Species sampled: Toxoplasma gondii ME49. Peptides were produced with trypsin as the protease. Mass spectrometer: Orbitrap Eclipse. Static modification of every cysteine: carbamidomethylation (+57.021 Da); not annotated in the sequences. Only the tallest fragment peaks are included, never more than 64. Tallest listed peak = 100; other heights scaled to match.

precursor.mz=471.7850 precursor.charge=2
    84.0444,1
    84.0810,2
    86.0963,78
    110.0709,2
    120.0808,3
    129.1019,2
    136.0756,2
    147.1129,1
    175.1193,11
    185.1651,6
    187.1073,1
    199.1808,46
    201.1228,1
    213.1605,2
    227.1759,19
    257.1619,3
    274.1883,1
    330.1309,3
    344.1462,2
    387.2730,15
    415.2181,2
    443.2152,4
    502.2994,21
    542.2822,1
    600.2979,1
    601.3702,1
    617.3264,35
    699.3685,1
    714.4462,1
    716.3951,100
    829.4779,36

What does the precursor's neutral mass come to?
941.555 Da, obtained as 2 × (m/z − 1.00728).

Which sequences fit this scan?
ILVDDLVR - 99%

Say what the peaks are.
y1 = 175.1193, y2 = 274.1883, y3 = 387.2730, y4 = 502.2994, y5 = 617.3264, y6 = 716.3951, y7 = 829.4779, b2 = 227.1759, y2-17 = 257.1619, y5-17 = 600.2979, y6-17 = 699.3685, a2 = 199.1808, int(LV-28) = 185.1651, int(LV) = 213.1605, int(VDD) = 330.1309, int(DDL) = 344.1462, int(LVDD) = 443.2152, Imm-L/I = 86.0963

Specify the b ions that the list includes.
b2.

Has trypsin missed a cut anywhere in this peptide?
None present.

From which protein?
Rhoptry neck protein RON3 (RON3, S8EX30), residues 355 to 362; it is shared, with other genes numbering 1.

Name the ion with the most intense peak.
The signal at m/z 716.3951 is annotated y6: the last 6 residues (VDDLVR), charge 1+.